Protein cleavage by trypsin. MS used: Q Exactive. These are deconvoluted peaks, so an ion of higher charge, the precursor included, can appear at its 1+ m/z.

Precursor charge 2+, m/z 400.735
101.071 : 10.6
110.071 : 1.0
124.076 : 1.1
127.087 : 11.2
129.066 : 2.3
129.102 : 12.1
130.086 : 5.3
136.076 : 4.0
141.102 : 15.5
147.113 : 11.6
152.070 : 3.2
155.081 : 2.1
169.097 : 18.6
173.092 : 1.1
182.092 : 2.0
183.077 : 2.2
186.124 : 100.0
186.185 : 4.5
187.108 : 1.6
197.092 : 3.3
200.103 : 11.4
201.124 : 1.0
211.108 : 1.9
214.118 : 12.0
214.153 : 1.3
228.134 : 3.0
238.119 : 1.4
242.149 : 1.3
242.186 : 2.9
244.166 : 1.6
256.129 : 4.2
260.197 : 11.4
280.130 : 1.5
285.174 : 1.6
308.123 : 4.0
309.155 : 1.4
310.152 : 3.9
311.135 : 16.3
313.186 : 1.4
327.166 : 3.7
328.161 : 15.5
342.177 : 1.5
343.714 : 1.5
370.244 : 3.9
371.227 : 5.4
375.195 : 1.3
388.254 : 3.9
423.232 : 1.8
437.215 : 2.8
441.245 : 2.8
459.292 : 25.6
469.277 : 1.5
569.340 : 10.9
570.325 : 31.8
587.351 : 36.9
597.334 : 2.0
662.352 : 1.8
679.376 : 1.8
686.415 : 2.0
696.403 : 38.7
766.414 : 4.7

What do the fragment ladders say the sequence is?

The precursor at m/z 400.735 with charge 2+ has a neutral mass of 799.455 Da.

The y series is read from the C-terminus and starts from water plus a proton (19.018):
y1 147.113: +128.095 = K
y2 260.197: +113.084 = L/I
y3 388.254: +128.057 = Q
y4 459.292: +71.038 = A
y5 587.351: +128.059 = Q
y6 686.415: +99.064 = V
Subtracting the last y ion from MH+: 114.05 = N

b series | from N-terminus | start H+ (1.007):
b2 214.118: +213.111 = possibly G + R, or N + V
b3 342.177: +128.059 = Q

The peptide that matches is NVQAQLK, with a calculated mass of 799.455 Da. The steps do not tell L from I, so the letters chosen there are not shown by the ladders.

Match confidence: secure
Matched peaks:
| m/z | ion |
|---|---|
| 101.071 | immonium Q |
| 129.102 | y1-H2O+ |
| 130.086 | y1-NH3+ |
| 147.113 | y1+ |
| 186.124 | a2+ |
| 197.092 | b2-NH3+ |
| 200.103 | int QA |
| 214.118 | b2+ |
| 214.153 | int QL-CO |
| 228.134 | int VQ |
| 242.149 | int QL |
| 242.186 | y2-H2O+ |
| 260.197 | y2+ |
| 313.186 | int AQL |
| 328.161 | int QAQ |
| 342.177 | b3+ |
| 343.714 | y6++ |
| 370.244 | y3-H2O+ |
| 371.227 | y3-NH3+ |
| 388.254 | y3+ |
| 441.245 | int QAQL |
| 459.292 | y4+ |
| 570.325 | y5-NH3+ |
| 587.351 | y5+ |
| 686.415 | y6+ |